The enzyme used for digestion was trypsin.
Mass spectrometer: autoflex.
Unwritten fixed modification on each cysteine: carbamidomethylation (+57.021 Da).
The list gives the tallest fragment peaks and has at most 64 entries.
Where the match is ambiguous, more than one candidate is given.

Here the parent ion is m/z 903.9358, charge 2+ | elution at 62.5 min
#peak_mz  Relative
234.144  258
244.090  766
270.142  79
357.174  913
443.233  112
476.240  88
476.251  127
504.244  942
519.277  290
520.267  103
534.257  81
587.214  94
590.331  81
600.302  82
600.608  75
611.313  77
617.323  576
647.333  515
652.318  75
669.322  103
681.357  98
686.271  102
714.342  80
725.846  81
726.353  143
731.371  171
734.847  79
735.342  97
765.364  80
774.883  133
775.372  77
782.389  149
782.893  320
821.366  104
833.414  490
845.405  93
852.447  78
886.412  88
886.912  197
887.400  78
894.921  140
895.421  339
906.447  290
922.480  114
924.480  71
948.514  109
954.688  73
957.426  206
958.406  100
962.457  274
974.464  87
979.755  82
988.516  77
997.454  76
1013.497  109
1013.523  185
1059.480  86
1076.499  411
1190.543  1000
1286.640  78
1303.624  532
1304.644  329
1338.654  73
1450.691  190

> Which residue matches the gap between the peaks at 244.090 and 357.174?
Gap: 113.084 | Match: leucine or isoleucine (L/I) | Residue mass: 113.084

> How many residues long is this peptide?
Length: 15 residues.

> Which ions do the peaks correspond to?
974.464 y8
1190.543 y10 +TD
669.322 y11++ +F
1450.691 y12 +L
725.846 y12++
782.389 y13++ +L
244.090 b2 +EN
357.174 b3 +L
617.323 b5 +LF
833.414 b7 +TD
962.457 b8 +E
1076.499 b9 +N
957.426 y8-NH3
600.302 b5-NH3
894.921 p-H2O++
895.421 p-NH3++
726.353 y12++ isotope

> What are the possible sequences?
ENLLFTDENDNLEIK
ID confidence: 90%

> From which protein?
Ribosomal protein S6 kinase alpha-5 (RPS6KA5, O75582), residues 548 to 562.

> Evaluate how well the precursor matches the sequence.
Error -6.2 ppm vs. calculated m/z 903.9414.

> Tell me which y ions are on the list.
y8, y10, y11, y12 and y13.